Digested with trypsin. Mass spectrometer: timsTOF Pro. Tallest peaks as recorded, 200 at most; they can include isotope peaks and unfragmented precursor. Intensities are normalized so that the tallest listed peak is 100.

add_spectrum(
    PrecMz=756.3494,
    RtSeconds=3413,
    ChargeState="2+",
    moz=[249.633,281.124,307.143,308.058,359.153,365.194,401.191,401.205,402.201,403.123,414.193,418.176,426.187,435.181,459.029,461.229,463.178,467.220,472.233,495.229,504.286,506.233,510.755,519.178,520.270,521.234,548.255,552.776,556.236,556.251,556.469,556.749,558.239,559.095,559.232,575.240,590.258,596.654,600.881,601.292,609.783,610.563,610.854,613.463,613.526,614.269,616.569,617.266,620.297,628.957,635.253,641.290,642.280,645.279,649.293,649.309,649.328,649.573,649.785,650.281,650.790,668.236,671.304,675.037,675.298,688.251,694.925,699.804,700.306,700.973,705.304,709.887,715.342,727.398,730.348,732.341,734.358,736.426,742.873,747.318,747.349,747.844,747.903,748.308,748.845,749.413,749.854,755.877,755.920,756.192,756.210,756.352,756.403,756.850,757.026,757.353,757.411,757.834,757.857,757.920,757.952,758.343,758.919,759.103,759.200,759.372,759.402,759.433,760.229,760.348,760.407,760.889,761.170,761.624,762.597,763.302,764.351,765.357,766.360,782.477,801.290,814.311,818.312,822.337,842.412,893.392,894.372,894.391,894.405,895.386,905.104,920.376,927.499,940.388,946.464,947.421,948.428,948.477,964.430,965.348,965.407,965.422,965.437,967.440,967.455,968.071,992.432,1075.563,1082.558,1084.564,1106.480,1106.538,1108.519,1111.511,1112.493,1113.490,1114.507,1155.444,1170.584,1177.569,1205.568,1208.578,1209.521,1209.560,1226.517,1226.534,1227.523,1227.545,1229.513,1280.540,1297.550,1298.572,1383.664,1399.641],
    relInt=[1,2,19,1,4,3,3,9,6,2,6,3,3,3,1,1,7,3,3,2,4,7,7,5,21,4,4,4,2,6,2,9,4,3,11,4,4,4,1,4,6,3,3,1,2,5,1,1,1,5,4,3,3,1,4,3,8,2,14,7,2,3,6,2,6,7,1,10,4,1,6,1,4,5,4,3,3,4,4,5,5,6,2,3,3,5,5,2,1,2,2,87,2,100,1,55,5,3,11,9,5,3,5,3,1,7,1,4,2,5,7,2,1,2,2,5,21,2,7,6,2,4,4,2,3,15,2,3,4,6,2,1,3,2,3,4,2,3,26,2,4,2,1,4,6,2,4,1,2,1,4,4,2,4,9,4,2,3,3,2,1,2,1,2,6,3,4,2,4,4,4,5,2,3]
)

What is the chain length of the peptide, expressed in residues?
Its length is 13 residues.

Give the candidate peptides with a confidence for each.
LTADFAEDKDVC[+57.0215]K
ID confidence: confident

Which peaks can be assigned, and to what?
precursor(2+)+i	756.850
precursor(2+)	756.352
precursor(2+)+2i	757.353
y8	964.430
y6	764.351
a5	520.270
y2	307.143
y7	893.392
precursor(2+)+3i	757.857
y12(2+)	699.804
b4	401.205
y5	649.328
int. DFAE	463.178
precursor-17(2+)	747.844
y9(2+)	556.251
precursor-18(2+)	747.349
y6-17	747.318
b7-18	730.348
b6-18	601.292
y9	1111.511
y12(2+)+i	700.306
b10	1106.480
y4	521.234
y11(2+)	649.293
y11-17	1280.540
int. DKD	359.153
y11	1297.550
y8-17	947.421
b5	548.255
y7+i	894.391
y10	1226.534
int. TADF	435.181
a11	1177.569
y10+i	1227.545
y6+i	765.357
y8-17+i	948.428
y10-17	1209.521
b11	1205.568

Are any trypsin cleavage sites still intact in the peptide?
1 missed, following K9.

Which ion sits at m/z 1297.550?
The peak at m/z 1297.550 belongs to y11, i.e. the last 11 residues (ADFAEDKDVCK), charge 1+.